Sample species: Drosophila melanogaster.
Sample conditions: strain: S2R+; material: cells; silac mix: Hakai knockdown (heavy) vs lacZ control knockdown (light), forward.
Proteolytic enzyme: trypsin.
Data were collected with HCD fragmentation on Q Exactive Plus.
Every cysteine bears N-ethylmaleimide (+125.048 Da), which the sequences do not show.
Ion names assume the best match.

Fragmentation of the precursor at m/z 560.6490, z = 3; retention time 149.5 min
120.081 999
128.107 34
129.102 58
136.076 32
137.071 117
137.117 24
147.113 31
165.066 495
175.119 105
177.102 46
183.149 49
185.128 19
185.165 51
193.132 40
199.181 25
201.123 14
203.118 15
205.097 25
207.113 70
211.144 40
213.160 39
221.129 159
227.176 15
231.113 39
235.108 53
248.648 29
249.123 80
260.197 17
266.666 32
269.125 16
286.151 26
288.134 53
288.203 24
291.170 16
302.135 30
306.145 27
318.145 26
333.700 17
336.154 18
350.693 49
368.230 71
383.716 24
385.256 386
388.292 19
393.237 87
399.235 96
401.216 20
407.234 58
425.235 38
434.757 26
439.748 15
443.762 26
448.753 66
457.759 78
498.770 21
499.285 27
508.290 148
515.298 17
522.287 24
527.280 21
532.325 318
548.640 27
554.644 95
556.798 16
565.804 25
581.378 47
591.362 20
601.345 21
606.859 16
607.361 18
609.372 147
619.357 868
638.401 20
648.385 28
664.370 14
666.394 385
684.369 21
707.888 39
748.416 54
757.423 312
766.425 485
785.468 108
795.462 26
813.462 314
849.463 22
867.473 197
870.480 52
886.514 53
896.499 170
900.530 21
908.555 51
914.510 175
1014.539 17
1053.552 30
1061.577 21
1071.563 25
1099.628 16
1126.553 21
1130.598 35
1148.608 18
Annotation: 120.08 -> imm. F, 175.12 -> y1, 177.10 -> internal GF-CO, 183.15 -> internal LP-CO, 193.13 -> y3 2+, 205.10 -> internal GF, 207.11 -> internal FS-CO, 211.14 -> internal LP, 221.13 -> internal FT-CO, 231.11 -> internal FT-H2O, 235.11 -> internal FS, 248.65 -> b4 2+, 249.12 -> internal FT, 266.67 -> y4 2+, 269.13 -> b2-NH3, 286.15 -> b2, 288.13 -> internal GFT-H2O, 288.20 -> y2, 306.15 -> internal GFT, 318.15 -> internal TFS-H2O, 333.70 -> b6 2+, 336.15 -> internal TFS, 368.23 -> y3-NH3, 383.72 -> y6 2+, 385.26 -> y3, 399.24 -> b3, 407.23 -> b7 2+, 425.24 -> y7-H2O 2+, 448.75 -> b8-H2O 2+, 457.76 -> b8 2+, 498.77 -> y8-H2O 2+, 515.30 -> y4-NH3, 522.29 -> b9-H2O 2+, 527.28 -> y9-H2O 2+, 532.33 -> y4, 554.64 -> precursor-H2O 3+, 565.80 -> b10-H2O 2+, 581.38 -> a5, 591.36 -> b5-H2O, 601.35 -> y5-H2O, 609.37 -> b5, 619.36 -> y5, 638.40 -> a6, 648.39 -> b6-H2O, 666.39 -> b6, 748.42 -> y6-H2O, 766.43 -> y6, 785.47 -> a7, 813.46 -> b7, 849.46 -> y7-H2O, 867.47 -> y7, 886.51 -> a8, 896.50 -> b8-H2O, 914.51 -> b8, 1014.54 -> y8, 1053.55 -> y9-H2O, 1061.58 -> b9, 1071.56 -> y9, 1130.60 -> b10-H2O, 1148.61 -> b10
Sequence: ERLPLGFTFSFPLR
Estimated confidence: high, 99%
Modified residues: none; Formula: C81H122N20O19; Calculated monoisotopic mass: 1678.9195 Da; Precursor error: +3.4 ppm; Share of listed intensity explained: 76%; From protein: Phosphotransferase (Hex-A, Q9W330); Taxon: Drosophila melanogaster; Precursor neutral mass: 1678.925 Da